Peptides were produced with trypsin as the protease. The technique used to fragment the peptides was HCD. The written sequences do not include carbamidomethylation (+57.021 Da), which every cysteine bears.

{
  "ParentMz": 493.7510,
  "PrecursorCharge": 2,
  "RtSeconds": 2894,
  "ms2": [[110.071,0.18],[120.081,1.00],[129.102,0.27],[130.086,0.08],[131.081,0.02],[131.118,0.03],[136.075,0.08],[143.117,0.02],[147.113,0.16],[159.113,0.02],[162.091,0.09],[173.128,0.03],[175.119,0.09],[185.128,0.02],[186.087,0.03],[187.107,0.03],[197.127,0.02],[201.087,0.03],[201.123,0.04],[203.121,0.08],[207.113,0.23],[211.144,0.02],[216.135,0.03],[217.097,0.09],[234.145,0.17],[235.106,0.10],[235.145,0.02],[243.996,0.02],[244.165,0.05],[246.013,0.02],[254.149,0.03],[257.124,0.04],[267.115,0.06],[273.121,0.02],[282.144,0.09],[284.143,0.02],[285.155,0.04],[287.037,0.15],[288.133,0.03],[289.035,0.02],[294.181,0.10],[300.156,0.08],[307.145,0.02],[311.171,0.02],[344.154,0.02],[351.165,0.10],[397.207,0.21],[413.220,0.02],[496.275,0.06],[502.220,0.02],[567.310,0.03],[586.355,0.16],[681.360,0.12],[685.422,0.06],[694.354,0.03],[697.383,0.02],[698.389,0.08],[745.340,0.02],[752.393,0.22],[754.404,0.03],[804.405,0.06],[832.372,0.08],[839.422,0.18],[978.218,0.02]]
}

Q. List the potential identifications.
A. FSANAVYSK
Assignment confidence: very strong, 99%
Alternatives: none close

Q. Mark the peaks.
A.
m/z 120.081: Imm-F
m/z 129.102: y1-H2O
m/z 130.086: y1-NH3
m/z 136.075: Imm-Y
m/z 147.113: y1
m/z 186.087: int AN
m/z 207.113: a2
m/z 216.135: y2-H2O
m/z 217.097: b2-H2O
m/z 234.145: y2
m/z 235.106: b2
m/z 257.124: int ANA
m/z 273.121: int SAN
m/z 285.155: int NAV
m/z 288.133: b3-H2O
m/z 344.154: int SANA
m/z 397.207: y3
m/z 496.275: y4
m/z 567.310: y5
m/z 681.360: y6
m/z 752.393: y7
m/z 839.422: y8

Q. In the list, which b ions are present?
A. b2.

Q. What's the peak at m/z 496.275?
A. The ion observed at m/z 496.275 is y4. It represents the last 4 residues (VYSK), charge 1+.

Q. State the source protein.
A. Hydrocephalus-inducing protein homolog (HYDIN, Q4G0P3), residues 3159 to 3167.

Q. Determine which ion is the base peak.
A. m/z 120.081 is identified as Imm-F, representing the immonium ion of phenylalanine.